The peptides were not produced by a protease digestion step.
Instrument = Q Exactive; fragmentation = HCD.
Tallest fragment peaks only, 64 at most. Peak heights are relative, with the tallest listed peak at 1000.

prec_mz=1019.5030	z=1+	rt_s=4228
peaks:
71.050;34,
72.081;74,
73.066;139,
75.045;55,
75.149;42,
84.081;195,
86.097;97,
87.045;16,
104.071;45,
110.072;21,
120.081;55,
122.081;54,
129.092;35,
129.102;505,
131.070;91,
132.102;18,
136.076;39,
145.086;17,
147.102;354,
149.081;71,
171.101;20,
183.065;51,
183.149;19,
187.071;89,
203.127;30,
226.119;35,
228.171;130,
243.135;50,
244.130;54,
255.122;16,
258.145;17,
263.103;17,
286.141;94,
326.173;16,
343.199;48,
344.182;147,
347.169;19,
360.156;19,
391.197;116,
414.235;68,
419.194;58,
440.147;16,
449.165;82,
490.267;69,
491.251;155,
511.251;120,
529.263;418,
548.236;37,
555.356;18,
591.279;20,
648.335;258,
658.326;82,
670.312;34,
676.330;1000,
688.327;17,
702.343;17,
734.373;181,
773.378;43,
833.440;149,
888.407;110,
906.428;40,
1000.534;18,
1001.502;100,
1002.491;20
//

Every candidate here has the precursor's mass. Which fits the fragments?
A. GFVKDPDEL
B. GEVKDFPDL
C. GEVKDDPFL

Select B (GEVKDFPDL). b and y ions matched to peaks: 2 for A, 12 for B and 9 for C.

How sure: 99%
Marked peaks: 72.08 [V immonium], 84.08 [K-NH3 immonium], 86.10 [L/I immonium], 120.08 [F immonium], 132.10 [y1], 187.07 [b2], 228.17 [internal VK], 244.13 [internal KD], 258.15 [a3], 263.10 [internal DF], 286.14 [b3], 326.17 [y3-H2O], 343.20 [internal VKD], 344.18 [y3], 360.16 [internal DFP], 391.20 [internal KDF], 414.24 [b4], 490.27 [internal VKDF], 491.25 [y4], 511.25 [b5-H2O], 529.26 [b5], 648.34 [a6], 658.33 [b6-H2O], 676.33 [b6], 734.37 [y6], 773.38 [b7], 833.44 [y7], 888.41 [b8], 1001.50 [precursor-H2O]